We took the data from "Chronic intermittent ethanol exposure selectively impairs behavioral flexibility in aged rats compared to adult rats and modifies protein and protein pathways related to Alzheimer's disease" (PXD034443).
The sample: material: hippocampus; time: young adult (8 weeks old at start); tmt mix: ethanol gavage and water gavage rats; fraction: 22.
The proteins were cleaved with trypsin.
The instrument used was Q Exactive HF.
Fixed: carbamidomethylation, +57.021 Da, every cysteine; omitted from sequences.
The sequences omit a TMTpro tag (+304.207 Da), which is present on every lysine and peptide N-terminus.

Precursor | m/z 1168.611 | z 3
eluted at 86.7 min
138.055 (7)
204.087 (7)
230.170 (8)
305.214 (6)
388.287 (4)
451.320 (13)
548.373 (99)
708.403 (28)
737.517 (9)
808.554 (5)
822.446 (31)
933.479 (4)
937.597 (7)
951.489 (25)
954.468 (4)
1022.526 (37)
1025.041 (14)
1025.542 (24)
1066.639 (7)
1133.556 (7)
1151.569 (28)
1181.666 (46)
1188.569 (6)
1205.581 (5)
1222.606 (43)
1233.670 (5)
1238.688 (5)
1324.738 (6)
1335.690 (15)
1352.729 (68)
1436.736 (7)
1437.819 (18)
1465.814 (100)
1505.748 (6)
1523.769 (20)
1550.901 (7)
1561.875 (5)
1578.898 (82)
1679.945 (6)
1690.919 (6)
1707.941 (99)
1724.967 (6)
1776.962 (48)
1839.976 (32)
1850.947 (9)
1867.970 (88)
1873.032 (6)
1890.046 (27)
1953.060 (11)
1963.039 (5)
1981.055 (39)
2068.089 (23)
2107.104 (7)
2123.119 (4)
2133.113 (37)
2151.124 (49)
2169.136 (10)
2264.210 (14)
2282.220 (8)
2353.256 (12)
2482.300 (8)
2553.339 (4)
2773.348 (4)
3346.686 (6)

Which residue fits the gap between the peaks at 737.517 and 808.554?
For a gap of 71.037, the match is alanine (A), with residue mass 71.037.

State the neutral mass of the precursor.
In daltons, 3502.811, from (m/z − 1.00728) × 3.

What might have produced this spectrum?
KAEEDGNLLECISTLAEAENCPK
Reliability: 0.99

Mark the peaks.
tag ion 305.214, y1 451.320, y2 548.373, y3 708.403, b1 737.517, b2 808.554, y4 822.446, y5-H2O 933.479, b3 937.597, y5 951.489, y14-H2O²⁺ 954.468, y6 1022.526, b13-H2O²⁺ 1025.542, b4 1066.639, y7 1151.569, b5 1181.666, y8-NH3 1205.581, y8 1222.606, b6 1238.688, a7 1324.738, y9 1335.690, b7 1352.729, y10 1436.736, a8 1437.819, b8 1465.814, y11-H2O 1505.748, y11 1523.769, a9 1550.901, b9-NH3 1561.875, b9 1578.898, a10 1679.945, b10-NH3 1690.919, b10 1707.941, a11 1839.976, b11-NH3 1850.947, b11 1867.970, a12 1953.060, b12-H2O 1963.039, b12 1981.055, b13 2068.089, b14-H2O 2151.124, b14 2169.136, b15-H2O 2264.210, b15 2282.220, b16 2353.256, b17 2482.300, b18 2553.339

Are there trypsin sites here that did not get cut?
1 missed, following K1.